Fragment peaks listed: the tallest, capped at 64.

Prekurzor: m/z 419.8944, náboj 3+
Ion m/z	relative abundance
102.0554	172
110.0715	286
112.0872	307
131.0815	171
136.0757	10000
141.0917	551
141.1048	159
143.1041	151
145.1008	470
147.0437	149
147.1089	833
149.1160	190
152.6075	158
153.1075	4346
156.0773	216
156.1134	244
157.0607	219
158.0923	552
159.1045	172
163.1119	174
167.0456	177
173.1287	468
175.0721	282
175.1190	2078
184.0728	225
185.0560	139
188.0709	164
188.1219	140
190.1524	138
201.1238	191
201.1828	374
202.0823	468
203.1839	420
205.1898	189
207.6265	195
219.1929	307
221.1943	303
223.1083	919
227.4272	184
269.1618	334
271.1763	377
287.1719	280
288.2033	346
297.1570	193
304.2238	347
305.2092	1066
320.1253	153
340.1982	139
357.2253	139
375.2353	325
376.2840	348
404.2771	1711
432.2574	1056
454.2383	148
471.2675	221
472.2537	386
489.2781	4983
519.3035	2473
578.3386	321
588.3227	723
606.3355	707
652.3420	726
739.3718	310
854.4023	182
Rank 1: (itraq8)-VDSYGGSLR [0.99]
Chemical formula: C47[13C]7H88N15[15N]O18
Precursor mass error: -4.3 ppm
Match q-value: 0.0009
Measured neutral mass: 1256.661 Da
Matched peaks:
112.0872 → Imm-R-NH3
136.0757 → Imm-Y
158.0923 → y1-NH3+
173.1287 → internal-SL-CO
175.1190 → y1+
184.0728 → internal-GGS-H2O
188.1219 → y3++
201.1238 → internal-SL
202.0823 → internal-GGS
207.6265 → y4-H2O++
271.1763 → y2-NH3+
288.2033 → y2+
357.2253 → y3-H2O+
375.2353 → y3+
376.2840 → a1+
404.2771 → b1+
432.2574 → y4+
471.2675 → y5-H2O+
472.2537 → y5-NH3+
489.2781 → y5+
519.3035 → b2+
578.3386 → a3+
588.3227 → b3-H2O+
606.3355 → b3+
652.3420 → y6+
739.3718 → y7+
854.4023 → y8+

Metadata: Species sampled: Capra hircus. Digestion was done with trypsin. MS/MS acquired on Q Exactive HF.